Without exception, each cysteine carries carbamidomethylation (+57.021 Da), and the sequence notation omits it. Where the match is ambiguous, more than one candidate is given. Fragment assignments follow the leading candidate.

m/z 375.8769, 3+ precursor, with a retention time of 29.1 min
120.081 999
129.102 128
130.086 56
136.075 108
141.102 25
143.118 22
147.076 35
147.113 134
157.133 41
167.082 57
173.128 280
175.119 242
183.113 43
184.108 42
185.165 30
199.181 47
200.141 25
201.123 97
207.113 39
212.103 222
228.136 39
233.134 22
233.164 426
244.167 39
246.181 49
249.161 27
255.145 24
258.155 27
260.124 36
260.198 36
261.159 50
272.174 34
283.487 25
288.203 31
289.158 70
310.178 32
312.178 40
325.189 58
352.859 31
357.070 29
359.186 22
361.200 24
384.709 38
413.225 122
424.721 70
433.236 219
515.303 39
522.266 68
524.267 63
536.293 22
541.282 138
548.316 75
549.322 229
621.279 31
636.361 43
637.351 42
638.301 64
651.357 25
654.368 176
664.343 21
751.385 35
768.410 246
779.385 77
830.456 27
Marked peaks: 175.119 y1 +R, 312.178 y2 +H, 413.225 y3 +T, 207.113 y3²⁺, 541.282 y4 +Q, 654.368 y5 +L, 768.410 y6 +N, 384.709 y6²⁺, 433.236 y7²⁺ +P, 289.158 y7³⁺, 261.159 b2 +FL, 636.361 y5-H2O, 751.385 y6-NH3, 424.721 y7-NH3²⁺, 233.164 a2, 184.108 int PN-CO, 200.141 int NL-CO, 212.103 int PN, 228.136 int NL, 325.189 int LPN, 120.081 imm(F)
Suggested sequence: FLPNLQTHR
Posterior probability: 99%
PTMs: none; Elemental formula: C51H80N16O13; Explained intensity: 58%; Bonds covered: 7 of 8; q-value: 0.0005

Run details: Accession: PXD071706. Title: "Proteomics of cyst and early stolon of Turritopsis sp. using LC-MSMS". The sample: organism: Turritopsis sp; material: cyst; treatment: mechanical injury. Cleavage enzyme: trypsin. How were the spectra acquired? On LTQ Orbitrap, using HCD.